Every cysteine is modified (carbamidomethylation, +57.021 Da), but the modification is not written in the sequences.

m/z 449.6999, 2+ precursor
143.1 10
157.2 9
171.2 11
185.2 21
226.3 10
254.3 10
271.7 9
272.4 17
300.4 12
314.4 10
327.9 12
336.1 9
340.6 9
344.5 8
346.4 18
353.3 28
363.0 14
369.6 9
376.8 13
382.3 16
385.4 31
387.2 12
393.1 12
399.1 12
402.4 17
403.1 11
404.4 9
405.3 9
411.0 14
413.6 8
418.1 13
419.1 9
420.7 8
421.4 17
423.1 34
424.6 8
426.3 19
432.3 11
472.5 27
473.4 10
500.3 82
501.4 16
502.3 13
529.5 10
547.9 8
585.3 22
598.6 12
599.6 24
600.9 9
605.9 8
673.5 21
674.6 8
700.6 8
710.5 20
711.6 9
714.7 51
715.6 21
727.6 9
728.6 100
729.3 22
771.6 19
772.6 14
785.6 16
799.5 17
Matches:
1. LGEQTT[Phospho]K[Acetyl] 0.65
2. LGEQT[Phospho]TK[Acetyl] 0.30
The peaks do not settle the modification site.
Precursor neutral mass: 897.385 Da
Assigned peaks (first sequence): 599.6 is y4; 728.6 is y5; 785.6 is y6; 300.4 is b3; 529.5 is b5; 710.5 is b6; 272.4 is a3 or y2-H3PO4; 711.6 is b6 isotope

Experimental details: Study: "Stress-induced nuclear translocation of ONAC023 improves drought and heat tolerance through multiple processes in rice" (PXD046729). Sample organism: Oryza sativa. The mass spectrometer used for acquisition was LTQ Orbitrap Velos. Fragment m/z values are accurate only to about 0.5.